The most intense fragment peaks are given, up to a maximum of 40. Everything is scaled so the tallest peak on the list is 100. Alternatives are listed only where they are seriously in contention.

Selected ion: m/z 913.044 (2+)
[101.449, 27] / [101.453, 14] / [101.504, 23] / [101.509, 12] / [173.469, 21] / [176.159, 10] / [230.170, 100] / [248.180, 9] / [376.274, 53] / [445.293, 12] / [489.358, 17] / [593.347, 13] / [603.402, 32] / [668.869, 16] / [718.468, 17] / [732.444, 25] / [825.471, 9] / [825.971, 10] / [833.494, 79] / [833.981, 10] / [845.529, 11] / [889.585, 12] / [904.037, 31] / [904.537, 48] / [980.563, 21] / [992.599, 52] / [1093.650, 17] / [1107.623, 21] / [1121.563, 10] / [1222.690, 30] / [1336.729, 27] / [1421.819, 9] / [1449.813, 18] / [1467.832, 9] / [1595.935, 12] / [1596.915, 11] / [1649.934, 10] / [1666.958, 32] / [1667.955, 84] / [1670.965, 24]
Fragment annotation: {"y1 +K(tmt)": 376.274, "y2 +L": 489.358, "y3 +N": 603.402, "y4 +E": 732.444, "y5 +I": 845.529, "y6 +F": 992.599, "y7 +D": 1107.623, "b2 +(tmt)-MK(tmt)": 718.468, "b3 +D": 833.494, "b4 +F": 980.563, "b5 +I": 1093.650, "b6 +E": 1222.690, "b7 +N": 1336.729, "b7++": 668.869, "b8 +L": 1449.813, "a8": 1421.819, "precursor-H2O++": 904.037, "precursor-NH3++": 904.537, "tag ion": 230.170}
Sequence: (tmt)-MK(tmt)DFIENLK(tmt)
Confidence: 99%
Competing matches: -
PTMs: a TMT 6/10/11-plex tag on the N-terminus, a TMT 6/10/11-plex tag on K2 and a TMT 6/10/11-plex tag on K9
Formula: C75[13C]12H144N15[15N]3O21S
Theoretical neutral mass: 1824.0788 Da
Intensity explained: 63%
Bonds covered: 7 of 8
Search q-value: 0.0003
Stretches of unproven order: M1-K2

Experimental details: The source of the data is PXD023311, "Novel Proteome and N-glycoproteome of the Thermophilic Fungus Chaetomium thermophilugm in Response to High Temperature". The biological source of the sample is Thermochaetoides thermophila. Conditions of this sample: strain: CGMCC 3.17990; material: mycelium; medium: CCM medium; time: 3 days growth; temperature: 30, 50 and 55 °C mixed in one TMT set; fraction: 17. Proteins were subjected to digestion with trypsin. Fragmentation was carried out by HCD, with Q Exactive Plus as the instrument.